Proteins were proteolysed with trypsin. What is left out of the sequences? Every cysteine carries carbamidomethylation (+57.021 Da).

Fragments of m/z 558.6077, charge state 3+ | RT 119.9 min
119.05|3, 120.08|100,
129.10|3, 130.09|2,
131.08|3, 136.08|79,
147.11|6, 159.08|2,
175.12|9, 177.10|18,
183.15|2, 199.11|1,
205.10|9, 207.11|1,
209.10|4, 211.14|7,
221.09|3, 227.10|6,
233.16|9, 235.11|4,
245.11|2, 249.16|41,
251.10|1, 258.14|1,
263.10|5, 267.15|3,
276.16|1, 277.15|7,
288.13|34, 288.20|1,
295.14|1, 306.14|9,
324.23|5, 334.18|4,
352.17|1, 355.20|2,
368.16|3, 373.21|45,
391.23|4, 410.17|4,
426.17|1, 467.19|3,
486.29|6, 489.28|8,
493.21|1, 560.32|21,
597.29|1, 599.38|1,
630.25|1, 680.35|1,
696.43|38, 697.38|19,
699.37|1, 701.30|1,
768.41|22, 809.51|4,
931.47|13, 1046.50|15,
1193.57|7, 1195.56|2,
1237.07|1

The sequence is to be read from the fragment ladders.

Given a precursor m/z of 558.6077 and a charge of 3+, the neutral mass equals 1672.801 Da.

The y ions, taken from the C-terminus, build up from water plus a proton (19.018):
y1 175.12: +156.10 = R
y2 288.20: +113.08 = L/I
y4 489.28: +201.08 = a gap (could be N + S, in either order)
y5 560.32: +71.04 = A
y6 697.38: +137.06 = H
y7 768.41: +71.03 = A
y8 931.47: +163.06 = Y
y9 1046.50: +115.03 = D
y10 1193.57: +147.07 = F
What is left from the last y ion to MH+: 480.24 = an unassigned stretch

b series read N-terminus first; origin at a proton (1.007):
b2 277.15: +276.14 = a gap (could be L/I + Y, in either order)
b3 334.18: +57.03 = G

Across the two ladders, b 334.18 to the complement of y 1193.57: 147.07 = F

Reading, N- to C-terminus: [276.14]GFFDYAHA[201.08]LR (unresolved stretches are given as masses). Any L could be I.

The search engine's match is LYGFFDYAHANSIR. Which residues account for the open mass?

The gap of 276.14 is LY, calculated 276.147.
The gap of 201.08 is NS, calculated 201.075.
The whole peptide comes to 1672.800 Da, against 1672.801 measured.

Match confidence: 0.99
Assigned peaks:
m/z 120.08: Imm-F
m/z 136.08: Imm-Y
m/z 249.16: a2
m/z 768.41: y7
m/z 560.32: y5
m/z 697.38: y6
m/z 177.10: internal-GF-CO
m/z 1046.50: y9
m/z 931.47: y8
m/z 175.12: y1
m/z 205.10: internal-GF
m/z 489.28: y4
m/z 1193.57: y10
m/z 277.15: b2
m/z 263.10: internal-FD
m/z 334.18: b3
m/z 410.17: internal-FFD
m/z 209.10: internal-AH
m/z 235.11: internal-YA
m/z 221.09: internal-YG
m/z 467.19: internal-GFFD
m/z 267.15: internal-FF-CO
m/z 368.16: internal-YGF
m/z 207.11: internal-YA-CO
m/z 288.20: y2
m/z 426.17: internal-FDY
m/z 295.14: internal-FF
m/z 680.35: y6-NH3
m/z 352.17: internal-GFF
m/z 597.29: y10++